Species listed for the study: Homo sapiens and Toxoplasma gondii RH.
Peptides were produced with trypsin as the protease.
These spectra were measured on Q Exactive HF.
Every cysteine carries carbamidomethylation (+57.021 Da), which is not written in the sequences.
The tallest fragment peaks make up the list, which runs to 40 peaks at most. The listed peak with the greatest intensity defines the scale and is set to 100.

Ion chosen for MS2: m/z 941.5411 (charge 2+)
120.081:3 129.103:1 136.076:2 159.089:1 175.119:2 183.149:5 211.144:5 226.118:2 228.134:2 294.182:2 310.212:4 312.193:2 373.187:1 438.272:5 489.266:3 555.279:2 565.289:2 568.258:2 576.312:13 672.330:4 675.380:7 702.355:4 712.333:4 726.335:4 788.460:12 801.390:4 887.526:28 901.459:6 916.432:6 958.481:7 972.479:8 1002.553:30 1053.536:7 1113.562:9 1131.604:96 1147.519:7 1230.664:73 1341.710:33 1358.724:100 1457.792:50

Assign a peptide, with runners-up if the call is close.
ITPIVQVEDVLVSSGGIR
How sure: 98%

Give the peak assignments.
y1: 175.119
y6: 576.312
y7: 675.380
y8: 788.460
y9: 887.526
y10: 1002.553
y11: 1131.604
y12: 1230.664
y13: 1358.724
y14: 1457.792
b3: 312.193
y13-NH3: 1341.710
b3-H2O: 294.182
int. PI-CO: 183.149
int. PI: 211.144
int. VQ: 228.134
int. PIV: 310.212
int. PIVQ: 438.272

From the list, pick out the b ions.
b3.

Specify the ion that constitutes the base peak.
You are looking at y13 at m/z 1358.724, which corresponds to the last 13 residues (QVEDVLVSSGGIR), charge 1+.

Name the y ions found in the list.
y1, y6, y7, y8, y9, y10, y11, y12, y13 and y14.

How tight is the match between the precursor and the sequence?
Error in ppm: +5.6 (calculated m/z 941.5358).